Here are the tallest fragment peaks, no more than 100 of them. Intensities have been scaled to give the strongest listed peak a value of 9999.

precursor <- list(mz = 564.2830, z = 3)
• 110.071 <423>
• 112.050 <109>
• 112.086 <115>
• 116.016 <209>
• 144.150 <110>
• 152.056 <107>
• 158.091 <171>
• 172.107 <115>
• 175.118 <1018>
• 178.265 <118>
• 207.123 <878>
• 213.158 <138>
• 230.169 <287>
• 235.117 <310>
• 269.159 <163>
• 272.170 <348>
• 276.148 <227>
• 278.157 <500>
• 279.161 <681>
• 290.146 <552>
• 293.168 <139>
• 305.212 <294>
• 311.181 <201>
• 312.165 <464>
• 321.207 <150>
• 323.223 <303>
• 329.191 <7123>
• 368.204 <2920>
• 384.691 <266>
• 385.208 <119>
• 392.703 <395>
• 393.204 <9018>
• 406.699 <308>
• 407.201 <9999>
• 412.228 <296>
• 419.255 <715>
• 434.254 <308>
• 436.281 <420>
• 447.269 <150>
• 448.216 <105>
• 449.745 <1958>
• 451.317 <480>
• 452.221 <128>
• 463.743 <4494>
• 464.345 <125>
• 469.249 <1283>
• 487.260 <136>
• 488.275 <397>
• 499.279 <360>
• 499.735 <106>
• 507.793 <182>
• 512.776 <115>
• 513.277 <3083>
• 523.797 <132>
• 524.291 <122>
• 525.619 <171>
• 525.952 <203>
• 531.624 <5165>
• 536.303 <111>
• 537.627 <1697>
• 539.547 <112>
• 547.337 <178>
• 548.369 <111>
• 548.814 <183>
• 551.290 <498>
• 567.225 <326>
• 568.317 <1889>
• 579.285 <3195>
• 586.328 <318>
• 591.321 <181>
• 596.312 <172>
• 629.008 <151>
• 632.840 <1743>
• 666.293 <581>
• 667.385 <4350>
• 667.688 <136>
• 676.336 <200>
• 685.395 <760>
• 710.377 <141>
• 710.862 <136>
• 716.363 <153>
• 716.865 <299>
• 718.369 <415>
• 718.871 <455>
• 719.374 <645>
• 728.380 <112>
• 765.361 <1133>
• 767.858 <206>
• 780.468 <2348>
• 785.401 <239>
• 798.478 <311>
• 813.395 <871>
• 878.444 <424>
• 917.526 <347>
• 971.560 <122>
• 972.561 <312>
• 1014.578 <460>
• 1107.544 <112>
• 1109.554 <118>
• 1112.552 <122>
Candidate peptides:
1. [TMTpro]-NC[Carbamidomethyl]PHIVVGT[Phospho]PGR, 0.99
Modifications: a TMTpro tag on the N-terminus, carbamidomethylation on C2 and phosphorylation on T9
Molecular formula: C63[13C]7H117N20[15N]2O22PS
Explained intensity: 65%
Bond coverage: 10 of 11
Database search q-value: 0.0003
Order not shown by the fragments: P10-G11
Peak assignments:
175.118 → y1
329.191 → y3
567.225 → y5
666.293 → y6
765.361 → y7
878.444 → y8
1112.552 → y10
419.255 → b1
579.285 → b2
676.336 → b3
813.395 → b4
407.201 → b4 2+
463.743 → b5 2+
513.277 → b6 2+
591.321 → b8 2+
158.091 → y1-NH3
311.181 → y3-H2O
312.165 → y3-NH3
412.228 → y4-H3PO4
469.249 → y5-H3PO4
568.317 → y6-H3PO4
667.385 → y7-H3PO4
780.468 → y8-H3PO4
917.526 → y9-H3PO4
1014.578 → y10-H3PO4
507.793 → y10-H3PO4 2+
632.840 → b9-H3PO4 2+
551.290 → a2
785.401 → a4
531.624 → parent-H3PO4 3+
207.123 → int PH-CO
213.158 → int IV
235.117 → int PH
447.269 → int PHIV
110.071 → imm. H
112.086 → imm. R-NH3
305.212 → tag ion

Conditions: Conditions of this sample: fraction: 1. Cleaved with trypsin. Fragmentation was done with HCD.